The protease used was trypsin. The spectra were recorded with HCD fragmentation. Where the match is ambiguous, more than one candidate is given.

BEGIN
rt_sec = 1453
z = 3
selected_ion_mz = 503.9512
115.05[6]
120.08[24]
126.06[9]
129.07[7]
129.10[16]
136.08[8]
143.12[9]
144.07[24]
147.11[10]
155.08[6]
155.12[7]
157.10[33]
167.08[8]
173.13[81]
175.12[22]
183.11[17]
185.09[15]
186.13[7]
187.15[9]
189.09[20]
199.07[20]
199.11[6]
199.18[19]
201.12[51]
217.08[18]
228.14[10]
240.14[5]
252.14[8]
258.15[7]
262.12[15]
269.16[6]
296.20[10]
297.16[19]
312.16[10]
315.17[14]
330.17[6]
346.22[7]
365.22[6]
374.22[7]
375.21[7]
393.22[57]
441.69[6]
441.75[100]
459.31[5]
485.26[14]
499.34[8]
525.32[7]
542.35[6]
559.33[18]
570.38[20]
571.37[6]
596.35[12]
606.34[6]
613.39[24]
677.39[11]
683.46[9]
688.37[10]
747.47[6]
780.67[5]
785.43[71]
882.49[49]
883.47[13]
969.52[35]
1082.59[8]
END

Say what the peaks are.
175.12 -> y1, 374.22 -> y3, 559.33 -> y4, 688.37 -> y5, 785.43 -> y6, 393.22 -> y6²⁺, 882.49 -> y7, 441.75 -> y7²⁺, 969.52 -> y8, 485.26 -> y8²⁺, 1082.59 -> y9, 115.05 -> b2, 228.14 -> b3, 315.17 -> b4, 297.16 -> b4-H2O, 157.10 -> internal SP-CO, 167.08 -> internal SP-H2O, 173.13 -> internal LS-CO, 183.11 -> internal LS-H2O, 185.09 -> internal SP, 201.12 -> internal LS, 240.14 -> internal GLS-H2O, 258.15 -> internal GLS

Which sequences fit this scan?
1. GGLSIISPPEK[+57.0215]QAR - probable, 90%